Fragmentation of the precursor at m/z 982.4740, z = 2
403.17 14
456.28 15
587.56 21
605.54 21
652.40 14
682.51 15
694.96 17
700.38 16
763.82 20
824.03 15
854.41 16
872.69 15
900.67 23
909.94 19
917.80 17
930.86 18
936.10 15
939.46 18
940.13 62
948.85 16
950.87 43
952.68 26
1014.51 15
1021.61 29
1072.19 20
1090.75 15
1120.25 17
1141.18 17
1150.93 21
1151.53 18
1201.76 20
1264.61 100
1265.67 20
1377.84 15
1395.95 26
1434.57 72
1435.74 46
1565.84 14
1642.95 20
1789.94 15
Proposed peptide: AMDIVGINEEEQEAIFR (99%)
Modifications: none
Calculated monoisotopic mass: 1962.9357 Da
Bond coverage: 9 of 16
Residues the ladder does not order: A1-D3, I4-V5, Q12-I15
Peak identities:
587.56 → b(6)
682.51 → b(7)-H2O
700.38 → b(7)
763.82 → y(6)
824.03 → y(14)(2+)
872.69 → y(15)-H2O(2+)
1021.61 → y(8)
1150.93 → y(9)
1201.76 → b(11)
1264.61 → y(10)
1265.67 → y(10) iso1
1377.84 → y(11)
1434.57 → y(12)
1435.74 → y(12) iso1
1642.95 → b(15)
1789.94 → b(16)

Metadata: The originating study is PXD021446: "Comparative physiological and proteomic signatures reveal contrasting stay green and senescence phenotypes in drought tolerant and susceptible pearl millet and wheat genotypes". The study's record names Triticum aestivum and [Pennisetum] glaucum subsp. monodii. Comparative physiological and proteomic study of drought stress responses in drought-tolerant and susceptible genotypes of pearl millet (843-22B, ICTP8203) and wheat (White Fife, TRI 5630). Roots, leaves and seeds were collected from well-watered control and drought-stressed plants with four biological replicates per condition to define stay-green and senescence proteome signatures. The proteins underwent trypsin digestion. Spectra were recorded on LTQ Orbitrap Elite using CID fragmentation. MS2 resolution: low (0.5 m/z tolerance).